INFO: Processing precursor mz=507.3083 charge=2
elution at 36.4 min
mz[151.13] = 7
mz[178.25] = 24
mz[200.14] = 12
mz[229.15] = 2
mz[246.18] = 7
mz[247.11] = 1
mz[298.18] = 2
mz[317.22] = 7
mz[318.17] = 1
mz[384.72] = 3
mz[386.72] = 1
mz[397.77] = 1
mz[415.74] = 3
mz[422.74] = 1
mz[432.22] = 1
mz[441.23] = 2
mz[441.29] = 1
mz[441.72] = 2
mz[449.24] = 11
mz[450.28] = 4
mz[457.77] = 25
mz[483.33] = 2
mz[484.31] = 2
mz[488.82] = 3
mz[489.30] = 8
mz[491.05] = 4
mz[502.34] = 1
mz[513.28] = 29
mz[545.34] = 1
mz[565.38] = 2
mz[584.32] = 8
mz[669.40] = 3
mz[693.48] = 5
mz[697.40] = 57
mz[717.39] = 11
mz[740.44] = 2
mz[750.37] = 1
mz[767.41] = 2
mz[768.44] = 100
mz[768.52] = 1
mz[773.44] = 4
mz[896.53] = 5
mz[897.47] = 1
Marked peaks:
- 200.14: AK internal
- 229.15: y2-NH3
- 246.18: y2
- 317.22: y3
- 384.72: b7++
- 484.31: y5-NH3
- 513.28: b4
- 584.32: b5
- 669.40: a6
- 697.40: b6
- 740.44: a7
- 768.44: b7
- 896.53: b8
Proposed peptide: RLQDAIAKV
Confidence in the match: 99%
Modified residues: none | Chemical formula: C44H80N14O13 | Calculated mass: 1012.6029 Da | Intensity explained: 63% | Cleavages seen: 5 of 8 | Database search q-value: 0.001 | Source protein: Cytospin-A (SPECC1L, Q69YQ0) | Position in protein: 639-647 | Taxon: Homo sapiens | Order not shown by the fragments: R1-D4

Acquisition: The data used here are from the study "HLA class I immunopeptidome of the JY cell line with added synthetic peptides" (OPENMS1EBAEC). The sample was sourced from Homo sapiens. The experiment did not involve protease digestion of the sample. Precursor fragmentation: CID.